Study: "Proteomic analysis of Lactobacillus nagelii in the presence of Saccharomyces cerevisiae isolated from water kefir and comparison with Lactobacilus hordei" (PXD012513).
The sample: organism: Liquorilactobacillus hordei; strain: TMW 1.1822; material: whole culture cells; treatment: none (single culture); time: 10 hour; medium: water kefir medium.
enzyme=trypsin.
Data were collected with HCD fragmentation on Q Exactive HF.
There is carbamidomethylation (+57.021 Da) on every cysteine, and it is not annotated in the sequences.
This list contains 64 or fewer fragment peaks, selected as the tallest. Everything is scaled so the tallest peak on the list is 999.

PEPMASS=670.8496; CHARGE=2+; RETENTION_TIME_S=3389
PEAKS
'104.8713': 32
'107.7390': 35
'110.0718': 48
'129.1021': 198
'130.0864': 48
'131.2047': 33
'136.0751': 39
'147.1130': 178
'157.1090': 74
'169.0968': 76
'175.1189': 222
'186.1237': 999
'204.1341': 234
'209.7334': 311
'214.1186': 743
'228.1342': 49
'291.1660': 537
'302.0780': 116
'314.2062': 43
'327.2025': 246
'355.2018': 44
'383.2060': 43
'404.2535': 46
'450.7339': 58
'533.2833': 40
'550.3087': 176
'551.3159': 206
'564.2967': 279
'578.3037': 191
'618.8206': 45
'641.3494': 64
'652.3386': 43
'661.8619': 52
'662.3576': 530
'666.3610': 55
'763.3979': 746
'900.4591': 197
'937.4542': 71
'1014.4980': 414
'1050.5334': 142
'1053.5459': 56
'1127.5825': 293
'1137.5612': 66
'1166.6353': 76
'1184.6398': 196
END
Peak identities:
* 110.0718 = imm(H)
* 129.1021 = y1-H2O
* 130.0864 = y1-NH3
* 147.1130 = y1
* 186.1237 = a2
* 204.1341 = y2
* 214.1186 = b2
* 228.1342 = internal IN
* 291.1660 = y3
* 327.2025 = b3
* 404.2535 = y4
* 450.7339 = y8++
* 550.3087 = a5
* 551.3159 = y5
* 564.2967 = y10++
* 578.3037 = b5
* 763.3979 = y7
* 900.4591 = y8
* 937.4542 = b8
* 1014.4980 = y9
* 1050.5334 = b9
* 1127.5825 = y10
* 1137.5612 = b10
Likeliest peptide: NVINHPDFISGK, high
Mods: none
Theoretical neutral mass: 1339.6884 Da
Explained intensity: 73%
Cleavages seen: 9 of 11
Observed mass: 1339.685 Da
Order not fixed by the main ion series: N1-V2, P6-D7